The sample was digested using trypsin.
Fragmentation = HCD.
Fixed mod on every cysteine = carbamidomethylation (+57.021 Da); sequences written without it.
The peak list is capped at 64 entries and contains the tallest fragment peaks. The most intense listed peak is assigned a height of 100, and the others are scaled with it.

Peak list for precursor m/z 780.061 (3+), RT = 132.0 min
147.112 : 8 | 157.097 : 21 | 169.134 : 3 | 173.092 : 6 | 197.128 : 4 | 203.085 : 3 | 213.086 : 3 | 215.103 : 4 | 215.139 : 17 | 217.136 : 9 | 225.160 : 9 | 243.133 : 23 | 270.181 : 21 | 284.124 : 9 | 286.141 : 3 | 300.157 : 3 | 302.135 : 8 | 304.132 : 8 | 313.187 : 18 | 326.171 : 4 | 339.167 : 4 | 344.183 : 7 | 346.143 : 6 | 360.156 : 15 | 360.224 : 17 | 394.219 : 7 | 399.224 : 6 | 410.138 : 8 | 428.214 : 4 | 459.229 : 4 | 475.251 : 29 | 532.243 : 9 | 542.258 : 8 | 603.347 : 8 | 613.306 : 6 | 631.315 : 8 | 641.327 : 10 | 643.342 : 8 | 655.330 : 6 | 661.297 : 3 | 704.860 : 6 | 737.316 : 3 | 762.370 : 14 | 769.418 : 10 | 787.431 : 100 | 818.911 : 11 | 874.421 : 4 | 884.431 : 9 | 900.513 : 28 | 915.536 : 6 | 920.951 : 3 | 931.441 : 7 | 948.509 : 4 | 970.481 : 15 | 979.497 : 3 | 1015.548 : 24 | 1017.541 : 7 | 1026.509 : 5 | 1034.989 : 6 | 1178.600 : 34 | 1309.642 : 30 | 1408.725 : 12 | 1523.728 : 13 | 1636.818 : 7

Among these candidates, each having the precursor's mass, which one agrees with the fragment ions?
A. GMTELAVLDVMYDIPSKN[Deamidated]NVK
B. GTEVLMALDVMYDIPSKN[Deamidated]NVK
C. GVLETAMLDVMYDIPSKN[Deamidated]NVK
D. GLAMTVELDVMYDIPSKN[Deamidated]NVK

GVLETAMLDVMYDIPSKN[Deamidated]NVK, option C.

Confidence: strong
Could also be: GVLETAMLDVMYDIPSKNN[Deamidated]VK: very weak
Fragment assignments (best match): 787.431 (y7); 1178.600 (y10); 1309.642 (y11); 475.251 (y4); 900.513 (y8); 1015.548 (y9); 243.133 (internal-LE); 270.181 (b3); 157.097 (b2); 313.187 (internal-PSK); 360.224 (y3); 215.139 (internal-LE-CO); 360.156 (internal-MLD); 970.481 (y17++); 762.370 (y13++); 1523.728 (y13); 1408.725 (y12); 818.911 (y14++); 641.327 (internal-PSKN[Deamidated]NV); 769.418 (y7-H2O); 884.431 (y15++); 284.124 (internal-ETA-H2O); 410.138 (internal-MYD); 304.132 (internal-TAM); 147.112 (y1); 302.135 (internal-ETA); 603.347 (y5); 542.258 (internal-PSKN[Deamidated]N); 394.219 (y7++); 344.183 (internal-LET); 1636.818 (y14); 399.224 (b4); 346.143 (internal-DVM); 173.092 (internal-TA); 704.860 (y12++); 655.330 (y11++); 1034.989 (y18++); 326.171 (internal-DIP); 428.214 (internal-PSKN[Deamidated]); 215.103 (internal-DV); 459.229 (internal-MLDV); 203.085 (internal-AM)